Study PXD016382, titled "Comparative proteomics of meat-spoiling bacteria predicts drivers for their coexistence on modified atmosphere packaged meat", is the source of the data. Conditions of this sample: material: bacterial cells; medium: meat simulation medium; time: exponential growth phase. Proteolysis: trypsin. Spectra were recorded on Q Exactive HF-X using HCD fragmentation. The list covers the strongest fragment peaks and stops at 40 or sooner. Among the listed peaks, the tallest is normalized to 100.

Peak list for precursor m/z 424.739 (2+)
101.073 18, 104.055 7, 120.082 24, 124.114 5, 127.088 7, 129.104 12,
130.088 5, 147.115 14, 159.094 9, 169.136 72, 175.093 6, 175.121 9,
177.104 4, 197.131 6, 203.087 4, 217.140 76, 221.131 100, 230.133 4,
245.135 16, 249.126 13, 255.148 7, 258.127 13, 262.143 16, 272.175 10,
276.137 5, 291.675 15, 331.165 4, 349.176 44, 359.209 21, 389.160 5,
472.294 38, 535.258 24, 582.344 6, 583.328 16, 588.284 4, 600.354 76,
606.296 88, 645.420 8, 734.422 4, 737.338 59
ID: TFQLSPR 99%
Modifications: none | Molecular formula: C38H61N11O11 | Intensity explained: 40% | Bond coverage: 5 of 6 | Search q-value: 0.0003 | Neutral mass: 847.463 Da | Residues the ladder does not order: T1-F2
Peak identities: a2 (221.131), y5 (600.354), y4 (472.294), imm F (120.082), y3 (359.209), imm Q (101.073), y5-NH3 (583.328), y5-H2O²⁺ (291.675), b2 (249.126), y2 (272.175), y1 (175.121), y2-NH3 (255.148), y5-H2O (582.344)
Likely co-fragmented peptide: IMAWSDK (2+, m/z 425.72): y1 (147.115), b2 (245.135), y2 (262.143), y3 (349.176), y4 (535.258), y5 (606.296), y6 (737.338)